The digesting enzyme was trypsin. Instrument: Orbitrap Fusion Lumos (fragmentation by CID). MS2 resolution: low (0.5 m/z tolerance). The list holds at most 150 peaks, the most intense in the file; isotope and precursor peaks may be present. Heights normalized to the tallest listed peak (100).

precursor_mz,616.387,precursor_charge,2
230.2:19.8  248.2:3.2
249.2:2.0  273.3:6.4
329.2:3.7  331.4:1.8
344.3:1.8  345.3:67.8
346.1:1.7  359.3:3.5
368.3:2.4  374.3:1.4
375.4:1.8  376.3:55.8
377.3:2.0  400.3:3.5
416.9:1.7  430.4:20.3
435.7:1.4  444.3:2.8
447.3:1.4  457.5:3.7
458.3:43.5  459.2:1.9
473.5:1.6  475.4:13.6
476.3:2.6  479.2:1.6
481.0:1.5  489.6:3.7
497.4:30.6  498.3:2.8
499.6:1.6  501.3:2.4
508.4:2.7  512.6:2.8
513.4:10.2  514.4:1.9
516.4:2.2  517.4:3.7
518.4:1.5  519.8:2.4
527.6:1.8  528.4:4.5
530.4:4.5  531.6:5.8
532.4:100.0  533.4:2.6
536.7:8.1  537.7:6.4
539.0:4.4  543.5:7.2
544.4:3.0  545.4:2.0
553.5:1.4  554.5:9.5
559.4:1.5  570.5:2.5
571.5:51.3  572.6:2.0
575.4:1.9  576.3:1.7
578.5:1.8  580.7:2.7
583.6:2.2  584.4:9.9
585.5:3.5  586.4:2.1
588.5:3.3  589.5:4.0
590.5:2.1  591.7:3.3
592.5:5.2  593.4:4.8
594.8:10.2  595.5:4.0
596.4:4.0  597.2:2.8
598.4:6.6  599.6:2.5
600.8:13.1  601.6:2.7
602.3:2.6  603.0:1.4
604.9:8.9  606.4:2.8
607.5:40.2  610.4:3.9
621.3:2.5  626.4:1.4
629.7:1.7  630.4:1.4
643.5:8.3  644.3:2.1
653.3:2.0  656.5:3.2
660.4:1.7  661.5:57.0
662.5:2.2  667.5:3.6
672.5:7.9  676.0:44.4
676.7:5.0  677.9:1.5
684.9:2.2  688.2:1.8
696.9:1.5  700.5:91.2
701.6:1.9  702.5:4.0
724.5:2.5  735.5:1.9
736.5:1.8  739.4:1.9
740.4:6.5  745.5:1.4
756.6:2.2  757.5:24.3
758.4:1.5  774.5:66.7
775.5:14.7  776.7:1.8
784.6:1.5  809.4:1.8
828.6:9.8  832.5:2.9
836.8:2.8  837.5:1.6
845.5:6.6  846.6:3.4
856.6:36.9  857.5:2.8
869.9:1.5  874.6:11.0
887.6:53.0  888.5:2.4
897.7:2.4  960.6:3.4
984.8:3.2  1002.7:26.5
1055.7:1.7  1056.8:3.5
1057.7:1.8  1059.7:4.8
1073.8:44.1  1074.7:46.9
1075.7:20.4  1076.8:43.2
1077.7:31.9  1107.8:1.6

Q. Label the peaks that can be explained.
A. 345.3 b1, 359.3 y1-NH3, 376.3 y1, 377.3 y1+i, 430.4 a2, 458.3 b2, 459.2 b2+i, 475.4 y2, 476.3 y2+i, 532.4 y3, 533.4 y3+i, 543.5 a3, 554.5 b3-NH3, 571.5 b3, 572.6 b3+i, 607.5 precursor-H2O²⁺, 643.5 y4-H2O, 661.5 y4, 662.5 y4+i, 700.5 b4, 701.6 b4+i, 756.6 y5-H2O, 757.5 b5, 758.4 b5+i, 774.5 y5, 775.5 y5+i, 828.6 a6, 856.6 b6, 857.5 b6+i, 887.6 y6, 888.5 y6+i

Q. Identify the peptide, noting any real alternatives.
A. (+229.16)-DILEGVK(+229.16)
Chance of being right: 99%

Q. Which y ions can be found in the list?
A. y1, y2, y3, y4, y5 and y6.

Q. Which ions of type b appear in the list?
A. b1, b2, b3, b4, b5 and b6.

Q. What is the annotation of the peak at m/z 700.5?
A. m/z: 700.5 | Ion: b4 | Description: the first 4 residues (DILE), charge 1+

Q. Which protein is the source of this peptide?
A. Mitochondrial mRNA pseudouridine synthase RPUSD3 (RPUSD3, Q6P087), residues 211 to 217.